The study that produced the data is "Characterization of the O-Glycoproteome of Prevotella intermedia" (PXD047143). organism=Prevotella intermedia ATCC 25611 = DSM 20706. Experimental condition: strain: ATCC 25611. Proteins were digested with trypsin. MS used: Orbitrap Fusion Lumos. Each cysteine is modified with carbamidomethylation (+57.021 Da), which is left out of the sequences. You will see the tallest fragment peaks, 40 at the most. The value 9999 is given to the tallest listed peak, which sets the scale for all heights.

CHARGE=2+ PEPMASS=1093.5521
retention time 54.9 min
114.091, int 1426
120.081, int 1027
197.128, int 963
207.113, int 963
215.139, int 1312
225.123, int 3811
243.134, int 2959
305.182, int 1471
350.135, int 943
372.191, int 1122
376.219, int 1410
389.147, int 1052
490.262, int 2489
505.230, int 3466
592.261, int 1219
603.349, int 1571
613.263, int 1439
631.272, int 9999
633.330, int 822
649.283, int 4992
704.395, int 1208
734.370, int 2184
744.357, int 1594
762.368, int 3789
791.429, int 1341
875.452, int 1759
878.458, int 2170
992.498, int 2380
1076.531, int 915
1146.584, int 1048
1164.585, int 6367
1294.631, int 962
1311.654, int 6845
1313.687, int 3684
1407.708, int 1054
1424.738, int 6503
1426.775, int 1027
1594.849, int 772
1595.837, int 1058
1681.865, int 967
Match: (ac)-VTFDSGILFATNSSTLNASAK
Reliability: good
Mods: acetylation on the N-terminus
Theoretical neutral mass: 2185.0903 Da
Backbone bonds with an ion: 15 of 20
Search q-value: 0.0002
Observed mass: 2185.090 Da
Residues the ladder does not order: V1-T2, F3-D4, A10-T11, S19-K21
Fragment annotation: b6-H2O at 631.272 | y13 at 1311.654 | y14 at 1424.738 | y12 at 1164.585 | b6 at 649.283 | b2-H2O at 225.123 | b7 at 762.368 | b4 at 505.230 | b2 at 243.134 | y5 at 490.262 | y10 at 992.498 | a7 at 734.370 | y9 at 878.458 | b8 at 875.452 | b7-H2O at 744.357 | y6 at 603.349 | y3 at 305.182 | a1 at 114.091 | y4 at 376.219 | y8 at 791.429 | a2 at 215.139 | b5 at 592.261 | y7 at 704.395 | b3-H2O at 372.191 | y14-NH3 at 1407.708 | y12-H2O at 1146.584 | immonium F at 120.081 | y17 at 1681.865 | y13-NH3 at 1294.631 | internal FDS at 350.135 | y11-NH3 at 1076.531 | y16 at 1594.849